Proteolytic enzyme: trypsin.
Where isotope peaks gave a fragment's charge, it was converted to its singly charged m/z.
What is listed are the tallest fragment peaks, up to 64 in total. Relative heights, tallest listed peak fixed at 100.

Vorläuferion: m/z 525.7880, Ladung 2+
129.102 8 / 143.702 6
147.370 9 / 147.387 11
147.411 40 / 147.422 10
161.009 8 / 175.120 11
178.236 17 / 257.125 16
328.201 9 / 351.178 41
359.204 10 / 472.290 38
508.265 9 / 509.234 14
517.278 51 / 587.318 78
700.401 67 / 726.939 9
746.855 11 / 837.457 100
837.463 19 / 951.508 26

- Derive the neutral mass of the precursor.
  1049.561 Da. Working: subtract the proton mass 1.00728 from the m/z, then multiply by 2.

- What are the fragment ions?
  y1 = 175.12, y3 = 359.20, y4 = 472.29, y5 = 587.32, y6 = 700.40, y7 = 837.46, y8 = 951.51, b3 = 351.18, parent-17^2 = 517.28

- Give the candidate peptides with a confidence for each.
  VNHLDISPR
Probability: 99%

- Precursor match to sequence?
  Against the calculated m/z of 525.7882, the error is -0.3 ppm.

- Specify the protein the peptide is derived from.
  Putative inorganic phosphate cotransporter (LOC118269026, A0A9R0E752, Spodoptera frugiperda), residues 410 to 418; number of other genes with the same peptide: 2.

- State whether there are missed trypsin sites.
  Zero missed sites.

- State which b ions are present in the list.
  b3.